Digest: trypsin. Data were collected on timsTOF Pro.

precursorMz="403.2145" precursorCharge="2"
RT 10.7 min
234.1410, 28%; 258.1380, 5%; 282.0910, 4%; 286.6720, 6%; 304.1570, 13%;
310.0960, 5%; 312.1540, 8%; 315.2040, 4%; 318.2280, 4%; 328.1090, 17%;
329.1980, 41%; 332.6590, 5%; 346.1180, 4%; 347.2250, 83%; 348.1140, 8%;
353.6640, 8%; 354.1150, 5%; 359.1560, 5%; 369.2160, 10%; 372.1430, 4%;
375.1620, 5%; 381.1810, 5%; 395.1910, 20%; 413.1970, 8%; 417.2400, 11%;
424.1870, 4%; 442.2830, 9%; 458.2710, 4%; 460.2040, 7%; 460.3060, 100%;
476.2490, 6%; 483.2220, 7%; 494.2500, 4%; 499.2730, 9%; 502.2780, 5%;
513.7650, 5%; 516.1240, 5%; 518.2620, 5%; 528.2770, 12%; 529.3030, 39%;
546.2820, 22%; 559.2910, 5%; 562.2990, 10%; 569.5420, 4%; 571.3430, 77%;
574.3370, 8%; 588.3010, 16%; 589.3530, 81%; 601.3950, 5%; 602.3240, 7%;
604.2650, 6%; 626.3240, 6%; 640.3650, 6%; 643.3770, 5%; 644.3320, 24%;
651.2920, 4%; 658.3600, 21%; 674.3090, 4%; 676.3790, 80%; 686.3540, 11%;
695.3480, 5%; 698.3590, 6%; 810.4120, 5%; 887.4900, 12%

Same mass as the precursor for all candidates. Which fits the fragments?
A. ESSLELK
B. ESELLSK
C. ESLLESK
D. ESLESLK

ESELLSK, choice B. b and y ions with a match: 2 for A, 6 for B, 3 for C and 3 for D.

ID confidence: 98%
Assigned peaks: y_2 = 234.1410; b_3-H2O = 328.1090; b_3 = 346.1180; y_3 = 347.2250; y_4 = 460.3060; y_5-H2O = 571.3430; y_5 = 589.3530; y_6-H2O = 658.3600; y_6 = 676.3790